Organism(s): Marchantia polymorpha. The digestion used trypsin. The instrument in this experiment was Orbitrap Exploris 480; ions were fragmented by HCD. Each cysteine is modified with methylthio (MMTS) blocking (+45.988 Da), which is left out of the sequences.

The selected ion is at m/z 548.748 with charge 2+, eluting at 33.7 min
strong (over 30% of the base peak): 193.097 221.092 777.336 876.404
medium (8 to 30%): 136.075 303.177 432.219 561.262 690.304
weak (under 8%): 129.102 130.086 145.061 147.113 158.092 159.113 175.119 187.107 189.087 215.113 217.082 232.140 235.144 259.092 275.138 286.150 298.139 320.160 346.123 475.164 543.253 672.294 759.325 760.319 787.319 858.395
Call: GYVSEEEAGR (0.99)
Formula: C45H69N13O19
Calculated monoisotopic mass: 1095.4833 Da
Intensity explained: 96%
Neutral mass: 1095.481 Da
Order not shown by the fragments: G1-Y2
Fragment annotation: [(136.08, "imm Y"), (158.09, "y1-NH3"), (159.11, "internal VS-CO"), (175.12, "y1"), (187.11, "internal VS"), (189.09, "internal SE-CO"), (193.10, "a2"), (215.11, "y2-NH3"), (217.08, "internal SE"), (221.09, "b2"), (232.14, "y2"), (259.09, "internal EE"), (286.15, "y3-NH3"), (303.18, "y3"), (320.16, "b3"), (346.12, "internal SEE"), (432.22, "y4"), (475.16, "internal SEEE"), (543.25, "y5-H2O"), (561.26, "y5"), (672.29, "y6-H2O"), (690.30, "y6"), (759.33, "y7-H2O"), (777.34, "y7"), (858.40, "y8-H2O"), (876.40, "y8")]